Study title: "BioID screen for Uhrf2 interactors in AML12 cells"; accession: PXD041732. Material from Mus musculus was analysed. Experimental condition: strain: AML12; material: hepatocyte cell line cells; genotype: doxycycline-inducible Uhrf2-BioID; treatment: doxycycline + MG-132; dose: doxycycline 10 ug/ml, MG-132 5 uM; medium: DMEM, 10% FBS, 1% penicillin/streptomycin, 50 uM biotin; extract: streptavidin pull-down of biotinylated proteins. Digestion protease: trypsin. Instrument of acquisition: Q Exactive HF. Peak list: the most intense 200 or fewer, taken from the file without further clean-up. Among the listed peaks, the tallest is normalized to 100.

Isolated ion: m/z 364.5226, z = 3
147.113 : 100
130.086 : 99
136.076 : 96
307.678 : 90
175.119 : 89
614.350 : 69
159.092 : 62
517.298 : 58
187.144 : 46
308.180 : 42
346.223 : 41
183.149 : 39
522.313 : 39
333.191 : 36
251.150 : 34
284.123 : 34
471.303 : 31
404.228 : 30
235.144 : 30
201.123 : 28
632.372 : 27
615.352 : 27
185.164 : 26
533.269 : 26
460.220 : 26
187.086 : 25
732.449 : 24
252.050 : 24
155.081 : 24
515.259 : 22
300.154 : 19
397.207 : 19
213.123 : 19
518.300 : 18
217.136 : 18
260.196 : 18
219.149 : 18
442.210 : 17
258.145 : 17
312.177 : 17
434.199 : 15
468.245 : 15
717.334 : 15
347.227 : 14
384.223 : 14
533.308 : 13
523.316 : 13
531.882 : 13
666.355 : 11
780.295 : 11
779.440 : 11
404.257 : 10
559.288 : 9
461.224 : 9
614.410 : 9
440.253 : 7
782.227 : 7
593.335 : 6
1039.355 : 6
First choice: KMAEVEAWK (firm)
Mods: none
Calculated monoisotopic mass: 1090.5481 Da
Error: -2.0 ppm
Intensity explained: 26%
Bond coverage: 5 of 8
Identified fragments: 147.11 (y1+), 333.19 (y2+), 404.23 (y3+), 533.27 (y4+), 460.22 (b4+), 559.29 (b5+), 130.09 (y1-NH3+), 515.26 (y4-H2O+), 442.21 (b4-H2O+), 300.15 (int AEV), 159.09 (Imm-W), 461.22 (b4+ M+1)